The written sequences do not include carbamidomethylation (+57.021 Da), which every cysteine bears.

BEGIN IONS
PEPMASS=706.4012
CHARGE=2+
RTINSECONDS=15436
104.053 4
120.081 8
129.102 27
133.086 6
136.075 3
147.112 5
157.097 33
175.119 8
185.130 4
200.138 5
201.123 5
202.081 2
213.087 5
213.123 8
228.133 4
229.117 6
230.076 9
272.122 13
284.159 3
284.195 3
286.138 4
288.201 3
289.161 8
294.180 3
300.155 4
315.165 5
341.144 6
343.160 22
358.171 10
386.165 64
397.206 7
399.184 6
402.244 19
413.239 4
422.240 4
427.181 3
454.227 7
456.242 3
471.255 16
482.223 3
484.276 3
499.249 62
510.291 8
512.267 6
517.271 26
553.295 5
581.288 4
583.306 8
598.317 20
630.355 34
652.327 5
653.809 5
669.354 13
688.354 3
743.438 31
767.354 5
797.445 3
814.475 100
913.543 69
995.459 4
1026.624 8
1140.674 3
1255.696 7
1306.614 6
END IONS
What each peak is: 129.102 [a1], 157.097 [b1], 175.119 [y1], 185.130 [int AI], 200.138 [int NL-CO], 201.123 [int LD-CO], 202.081 [int DN-CO], 228.133 [int NL], 229.117 [int LD], 230.076 [int DN], 272.122 [b2], 284.195 [int LVA], 289.161 [y2], 343.160 [int DNL], 358.171 [a3], 386.165 [b3], 402.244 [y3], 413.239 [int AILD], 456.242 [int LDIN], 471.255 [a4], 482.223 [b4-NH3], 499.249 [b4], 517.271 [y4], 581.288 [b5-NH3], 598.317 [b5], 630.355 [y5], 652.327 [b6-NH3], 669.354 [b6], 743.438 [y6], 797.445 [y7-NH3], 814.475 [y7], 913.543 [y8], 1026.624 [y9], 1140.674 [y10], 1255.696 [y11]
Candidate peptides:
* [+43.0058]-LDNLVAILDINR (99%)
Elemental formula: C61H106N18O20 | Calculated monoisotopic mass: 1410.7831 Da | Protein: Transketolase (TKT, P29401) | Position in protein: 175-186 | Order taken from the database: none

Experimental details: Sample from Homo sapiens. Sample conditions: material: primary fallopian tube epithelial cells. The protease used was trypsin. Fragmentation method: HCD.